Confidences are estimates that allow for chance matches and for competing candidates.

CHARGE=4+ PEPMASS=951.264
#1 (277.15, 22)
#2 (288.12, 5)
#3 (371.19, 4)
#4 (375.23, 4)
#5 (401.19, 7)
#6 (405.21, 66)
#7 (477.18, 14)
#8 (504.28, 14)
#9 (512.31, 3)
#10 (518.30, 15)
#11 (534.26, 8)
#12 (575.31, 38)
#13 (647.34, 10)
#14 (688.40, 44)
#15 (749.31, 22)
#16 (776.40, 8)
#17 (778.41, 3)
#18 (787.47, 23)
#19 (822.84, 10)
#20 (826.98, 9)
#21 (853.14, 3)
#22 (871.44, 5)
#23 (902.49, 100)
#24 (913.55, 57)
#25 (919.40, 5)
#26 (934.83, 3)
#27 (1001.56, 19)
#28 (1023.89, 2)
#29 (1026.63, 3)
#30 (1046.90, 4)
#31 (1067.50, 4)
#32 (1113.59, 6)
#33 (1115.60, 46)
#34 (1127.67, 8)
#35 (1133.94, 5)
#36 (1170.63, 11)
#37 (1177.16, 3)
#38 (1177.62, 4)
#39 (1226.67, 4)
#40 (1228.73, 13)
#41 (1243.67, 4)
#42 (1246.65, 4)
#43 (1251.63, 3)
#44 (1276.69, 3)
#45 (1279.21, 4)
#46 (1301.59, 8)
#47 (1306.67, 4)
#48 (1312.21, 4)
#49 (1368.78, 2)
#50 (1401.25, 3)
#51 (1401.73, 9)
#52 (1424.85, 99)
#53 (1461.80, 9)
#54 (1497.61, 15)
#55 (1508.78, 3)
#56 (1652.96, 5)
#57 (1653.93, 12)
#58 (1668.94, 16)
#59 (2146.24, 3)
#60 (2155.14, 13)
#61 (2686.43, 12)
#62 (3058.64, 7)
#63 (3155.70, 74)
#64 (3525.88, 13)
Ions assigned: b_2 at 277.15 | int. QLE at 371.19 | y_3 at 375.23 | b_3 at 405.21 | y_4 at 504.28 | b_4 at 518.30 | b_9^2 at 534.26 | y_5 at 575.31 | b_5 at 647.34 | y_6 at 688.40 | y_7 at 787.47 | y_8 at 902.49 | y_9 at 1001.56 | y_10 at 1115.60 | y_22^2 at 1226.67 | y_11 at 1246.65 | b_11 at 1251.63 | b_25^2 at 1401.25 | y_28 at 3058.64 | y_29 at 3155.70 | y_32 at 3525.88
Best match: YIQLEPHGEIAVVKINRPEALNAMNVDVIAELSR
Estimated confidence: 0.99
Modifications: none; Explained intensity: 54%; Cleavages seen: 17 of 33; Protein: 3-hydroxybutyryl-CoA dehydratase (NVIE_008340, A0A060HPB6); Protein positions: 6-39; Species: Nitrososphaera viennensis; Precursor neutral mass: 3801.027 Da; Stretches of unproven order: Y1-I2, H7-E9, I10-A11, V13-A23, L32-R34

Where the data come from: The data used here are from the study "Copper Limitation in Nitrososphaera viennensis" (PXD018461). The biological source of the sample is Nitrososphaera viennensis EN76. The study examines how the soil ammonia-oxidizing archaeon Nitrososphaera viennensis responds to copper limitation induced by the chelator TETA. Transcriptomics compared copper-limited and copper-replete cultures. Proteomics covered only two copper-limited cultures harvested on day 13, with no control proteomes. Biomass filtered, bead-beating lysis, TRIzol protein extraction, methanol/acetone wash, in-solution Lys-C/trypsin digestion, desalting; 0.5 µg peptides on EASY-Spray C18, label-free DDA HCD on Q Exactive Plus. Digestion was done with trypsin. The data come from Q Exactive Plus. Multiply charged fragments may be listed at their singly charged m/z, since the data were charge-deconvoluted.